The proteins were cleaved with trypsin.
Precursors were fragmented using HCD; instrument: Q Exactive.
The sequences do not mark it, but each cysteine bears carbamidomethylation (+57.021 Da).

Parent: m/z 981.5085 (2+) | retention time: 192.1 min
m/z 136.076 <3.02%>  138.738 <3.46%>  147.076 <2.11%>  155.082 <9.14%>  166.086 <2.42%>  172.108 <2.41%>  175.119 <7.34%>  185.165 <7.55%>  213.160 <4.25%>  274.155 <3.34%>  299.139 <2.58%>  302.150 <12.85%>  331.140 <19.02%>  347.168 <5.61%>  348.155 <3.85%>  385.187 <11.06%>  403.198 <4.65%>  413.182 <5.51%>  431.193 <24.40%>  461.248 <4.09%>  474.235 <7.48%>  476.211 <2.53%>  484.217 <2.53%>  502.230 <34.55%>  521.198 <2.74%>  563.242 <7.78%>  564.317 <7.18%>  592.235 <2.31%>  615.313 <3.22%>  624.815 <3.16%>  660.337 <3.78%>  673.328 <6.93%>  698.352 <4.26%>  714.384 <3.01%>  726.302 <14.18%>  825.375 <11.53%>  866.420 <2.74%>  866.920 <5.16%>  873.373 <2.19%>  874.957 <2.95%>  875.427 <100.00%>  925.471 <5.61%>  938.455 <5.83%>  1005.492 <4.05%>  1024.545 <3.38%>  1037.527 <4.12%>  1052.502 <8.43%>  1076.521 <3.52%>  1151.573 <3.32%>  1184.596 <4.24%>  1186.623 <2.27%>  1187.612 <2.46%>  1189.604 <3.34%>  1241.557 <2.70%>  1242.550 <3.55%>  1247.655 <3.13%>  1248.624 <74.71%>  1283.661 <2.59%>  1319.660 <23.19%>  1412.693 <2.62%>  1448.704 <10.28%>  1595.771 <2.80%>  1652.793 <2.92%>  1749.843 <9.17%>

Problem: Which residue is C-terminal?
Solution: R, that is, arginine.

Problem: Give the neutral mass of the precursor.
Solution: Neutral mass = 2 × (m/z − 1.00728) = 1961.002 Da.

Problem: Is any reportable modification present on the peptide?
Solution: Yes, specifically deamidation on N17.

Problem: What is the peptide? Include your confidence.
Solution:
#1 LVPGFEAPVNLVYSEGN[Deamidated]R (highly likely)

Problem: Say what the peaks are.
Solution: y16^2+ 875.43 | y11 1248.62 | int PGFEA 502.23 | int PGFE 431.19 | y12 1319.66 | y6 726.30 | int PGF 302.15 | y7 825.38 | y13 1448.70 | y16 1749.84 | int PG 155.08 | y9 1052.50 | y5 563.24 | a2 185.17 | y1 175.12 | y8 938.46 | y3 347.17 | y16-NH3^2+ 866.92 | b2 213.16 | int FEA 348.16 | y12^2+ 660.34 | b10 1024.55 | y10 1151.57 | y11^2+ 624.82 | imm(Y) 136.08 | b7 714.38 | y15 1652.79 | y14 1595.77 | y16-H2O^2+ 866.42 | y4 476.21

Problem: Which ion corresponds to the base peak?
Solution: For m/z 875.427, the assignment is y16^2+: the last 16 residues (PGFEAPVNLVYSEGNR), charge 2+.

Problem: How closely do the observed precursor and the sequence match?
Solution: Expected m/z 981.5020; deviation +6.6 ppm.

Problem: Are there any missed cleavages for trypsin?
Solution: Zero missed sites.